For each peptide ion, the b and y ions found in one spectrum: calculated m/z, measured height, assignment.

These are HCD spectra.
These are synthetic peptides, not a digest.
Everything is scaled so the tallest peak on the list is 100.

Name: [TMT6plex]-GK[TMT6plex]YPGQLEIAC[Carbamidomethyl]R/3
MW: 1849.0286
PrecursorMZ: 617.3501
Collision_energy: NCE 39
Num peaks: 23
175.1190 39 y1
287.1917 7 b1
322.7284 17 b2^2
335.1496 6 y2
404.2601 34 b3^2
406.1867 14 y3
481.2972 24 b5^2
519.2708 31 y4
545.3265 75 b6^2
601.8685 33 b7^2
644.4496 8 b2
648.3134 16 y5
666.3898 100 b8^2
722.9318 17 b9^2
758.4504 12 b10^2
761.3975 18 y6
782.4294 3 y11^2
807.5129 6 b3
838.4658 9 b11^2
889.4560 6 y7
946.4775 9 y8
1043.5303 38 y9
1206.5936 6 y10

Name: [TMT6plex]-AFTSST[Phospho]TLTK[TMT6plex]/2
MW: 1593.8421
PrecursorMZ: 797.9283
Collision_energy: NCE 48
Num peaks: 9
301.2073 100 b1
376.2757 45 y1
448.2757 45 b2
477.3234 24 y2
549.3234 22 b3
590.4075 6 y3
636.3555 15 b4
691.4551 7 y4
723.3875 5 b5

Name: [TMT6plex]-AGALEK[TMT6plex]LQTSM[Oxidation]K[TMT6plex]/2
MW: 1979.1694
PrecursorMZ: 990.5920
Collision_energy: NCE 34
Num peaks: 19
301.2073 46 b1
358.2288 27 b2
376.2757 100 y1
429.2659 74 b3
514.8289 17 b6^2
542.3500 55 b4
571.3709 15 b7^2
610.3431 8 y3
635.4002 25 b8^2
671.3926 63 b5
685.9240 11 b9^2
729.4401 15 b10^2
776.4626 7 y9^2
952.5335 8 y6
1028.6505 95 b6
1141.7345 64 b7
1269.7931 60 b8
1370.8408 28 b9
1457.8728 32 b10

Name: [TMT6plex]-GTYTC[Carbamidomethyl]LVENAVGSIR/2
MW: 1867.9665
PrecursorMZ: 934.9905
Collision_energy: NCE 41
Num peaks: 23
175.1190 100 y1
287.1917 44 b1
288.2030 17 y2
375.2350 8 y3
388.2393 59 b2
432.2565 23 y4
531.3250 17 y5
551.3027 42 b3
602.3621 21 y6
652.3503 38 b4
716.4050 58 y7
812.3810 94 b5
845.4476 21 y8
925.4651 86 b6
944.5160 20 y9
1024.5334 34 b7
1057.6000 18 y10
1153.5760 23 b8
1217.6307 18 y11
1267.6190 12 b9
1318.6783 17 y12
1338.6561 8 b10
1481.7417 6 y13

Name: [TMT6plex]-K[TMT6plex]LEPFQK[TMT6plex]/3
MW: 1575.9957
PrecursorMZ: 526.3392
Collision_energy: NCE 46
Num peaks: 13
294.2177 92 b1^2
350.7597 46 b2^2
376.2757 100 y1
415.2810 99 b3^2
463.8074 38 b4^2
504.3343 75 y2
537.3416 11 b5^2
587.4281 50 b1
651.4027 37 y3
700.5121 10 b2
748.4555 90 y4
829.5547 21 b3
990.5822 7 y6

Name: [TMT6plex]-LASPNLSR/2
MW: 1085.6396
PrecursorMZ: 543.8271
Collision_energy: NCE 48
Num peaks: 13
175.1190 74 y1
262.1510 13 y2
343.2543 53 b1
375.2350 8 y3
414.2914 57 b2
489.2780 3 y4
501.3234 100 b3
586.3307 17 y5
598.3762 1 b4
673.3628 7 y6
712.4191 34 b5
744.3999 14 y7
825.5032 1 b6